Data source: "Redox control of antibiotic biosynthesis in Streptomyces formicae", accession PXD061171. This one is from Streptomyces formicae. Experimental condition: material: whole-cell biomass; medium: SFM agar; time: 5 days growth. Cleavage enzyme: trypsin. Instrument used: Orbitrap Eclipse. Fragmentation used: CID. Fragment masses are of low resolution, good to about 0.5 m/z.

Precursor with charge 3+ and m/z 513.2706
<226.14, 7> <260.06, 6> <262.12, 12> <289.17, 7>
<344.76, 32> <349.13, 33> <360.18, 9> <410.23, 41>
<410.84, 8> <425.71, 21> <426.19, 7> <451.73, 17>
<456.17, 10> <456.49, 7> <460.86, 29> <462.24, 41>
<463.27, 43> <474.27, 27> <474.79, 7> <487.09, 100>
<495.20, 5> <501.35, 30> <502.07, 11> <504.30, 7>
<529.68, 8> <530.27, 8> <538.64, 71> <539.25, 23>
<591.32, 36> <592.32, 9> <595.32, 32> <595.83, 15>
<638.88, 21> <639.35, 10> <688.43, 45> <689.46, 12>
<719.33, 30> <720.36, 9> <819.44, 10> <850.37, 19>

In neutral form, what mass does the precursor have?
1536.790 Da = 3 × (m/z − 1.00728).

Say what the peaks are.
262.12 → y2 +SR
349.13 → y3 +S
462.24 → y4 +I
591.32 → y5 +E
719.33 → y6 +Q
360.18 → y6^2+
850.37 → y7 +M
425.71 → y7^2+
463.27 → b2 +(tmtpro)-SA
688.43 → b4 +PQ
344.76 → b4^2+
819.44 → b5 +M
410.23 → b5^2+
474.27 → b6^2+ +Q
539.25 → b7^2+ +E
595.32 → b8^2+ +I
638.88 → b9^2+ +S
592.32 → y5 isotope
689.46 → b4 isotope
720.36 → y6 isotope

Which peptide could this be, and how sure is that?
(tmtpro)-SAPQMQEISSR (firm)

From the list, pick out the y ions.
y2, y3, y4, y5, y6 and y7.